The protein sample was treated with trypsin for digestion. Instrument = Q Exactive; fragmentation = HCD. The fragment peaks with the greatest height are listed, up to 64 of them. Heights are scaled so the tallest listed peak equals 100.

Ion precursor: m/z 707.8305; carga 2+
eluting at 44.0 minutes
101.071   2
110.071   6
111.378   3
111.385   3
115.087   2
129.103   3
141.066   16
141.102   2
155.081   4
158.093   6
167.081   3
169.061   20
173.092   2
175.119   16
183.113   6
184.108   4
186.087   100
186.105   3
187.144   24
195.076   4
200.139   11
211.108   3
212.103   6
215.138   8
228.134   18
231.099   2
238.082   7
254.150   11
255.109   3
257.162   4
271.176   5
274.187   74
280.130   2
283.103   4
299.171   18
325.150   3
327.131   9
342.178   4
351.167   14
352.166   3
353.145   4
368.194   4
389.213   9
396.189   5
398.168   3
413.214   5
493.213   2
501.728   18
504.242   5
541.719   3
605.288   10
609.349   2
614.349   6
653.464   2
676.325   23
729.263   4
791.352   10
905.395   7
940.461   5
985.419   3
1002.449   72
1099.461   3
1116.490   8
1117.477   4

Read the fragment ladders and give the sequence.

Converting the precursor at m/z 707.8305 (2+) to neutral mass gives 1413.646 Da.

y series from the C-terminal end, starting value H2O + H+ (19.018):
y1 175.119: +156.101 = R
y2 274.187: +99.068 = V
y3 389.213: +115.026 = D
y4 504.242: +115.029 = D
y5 605.288: +101.046 = T
y6 676.325: +71.037 = A
y7 791.352: +115.027 = D
y8 905.395: +114.043 = N
y9 1002.449: +97.054 = P
y10 1116.490: +114.041 = N
Difference between MH+ and the last y ion: 298.16 = an unassigned stretch

b series read N-terminus first; origin at a proton (1.007):
b2 186.087: +185.080 = a mass that would fit A + N, or G + Q
b3 299.171: +113.084 = L/I
b4 413.214: +114.043 = N

Partial sequence: <185.080>LNPNDATDDVR. Leu and Ile weigh the same, so both are written L.

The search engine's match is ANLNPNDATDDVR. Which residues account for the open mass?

AN accounts for the 185.080 gap (calc. 185.080).
Total: 1413.648 Da calculated, 1413.646 Da from the precursor.

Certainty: 0.99
Peak labels:
155.081	AT-H2O internal
158.093	a2
169.061	b2-NH3
173.092	AT internal
175.119	y1
184.108	NP-CO internal
186.087	b2
200.139	NL-CO internal
212.103	NP internal
228.134	NL internal
257.162	y2-NH3
271.176	a3
274.187	y2
299.171	b3
327.131	PND internal
342.178	NLN internal
389.213	y3
396.189	b4-NH3
398.168	PNDA internal
413.214	b4
493.213	y9-NH3^2
501.728	y9^2
504.242	y4
605.288	y5
676.325	y6
791.352	y7
905.395	y8
985.419	y9-NH3
1002.449	y9
1099.461	y10-NH3
1116.490	y10